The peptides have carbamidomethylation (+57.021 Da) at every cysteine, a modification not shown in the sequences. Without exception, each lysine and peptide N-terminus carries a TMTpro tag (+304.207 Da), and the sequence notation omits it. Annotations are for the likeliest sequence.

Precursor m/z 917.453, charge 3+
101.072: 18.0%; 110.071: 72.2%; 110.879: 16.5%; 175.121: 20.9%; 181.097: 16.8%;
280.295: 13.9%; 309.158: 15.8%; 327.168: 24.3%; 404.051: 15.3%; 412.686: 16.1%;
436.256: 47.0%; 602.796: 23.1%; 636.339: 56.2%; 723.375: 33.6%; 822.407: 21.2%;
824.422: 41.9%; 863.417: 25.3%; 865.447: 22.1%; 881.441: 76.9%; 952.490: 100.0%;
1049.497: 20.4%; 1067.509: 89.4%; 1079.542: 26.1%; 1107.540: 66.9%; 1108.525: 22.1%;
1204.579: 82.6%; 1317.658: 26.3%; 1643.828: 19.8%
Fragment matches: 175.121 y1 +R, 865.447 y8, 952.490 y9 +S, 1067.509 y10 +D, 602.796 y11^2 +H, 1317.658 y12 +L, 1643.828 y15 +PTQ, 822.407 y15^2, 436.256 b1 +M, 636.339 b3 +AE, 723.375 b4 +S, 824.422 b5 +T, 881.441 b6 +G, 1107.540 b8 +PE, 1204.579 b9 +P, 1049.497 y10-H2O, 863.417 b6-H2O, 1079.542 a8, 309.158 int(PTQ-H2O), 327.168 int(PTQ), 101.072 immonium Q, 110.071 immonium H
Rank 1: MAESTGPEPTQLHDSASFAQVSR (confidence 99%)
Molecular formula: C110[13C]7H185N31[15N]2O41S
Theoretical neutral mass: 2749.3302 Da
Matched intensity: 90%
Bond coverage: 13 of 22
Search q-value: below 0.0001
Measured neutral mass: 2749.337 Da

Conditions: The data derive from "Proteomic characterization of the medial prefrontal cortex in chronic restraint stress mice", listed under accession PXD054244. Sample organism: Mus musculus. Conditions of this sample: material: medial prefrontal cortex. The enzyme used for digestion was trypsin. Recorded on Orbitrap Fusion Lumos.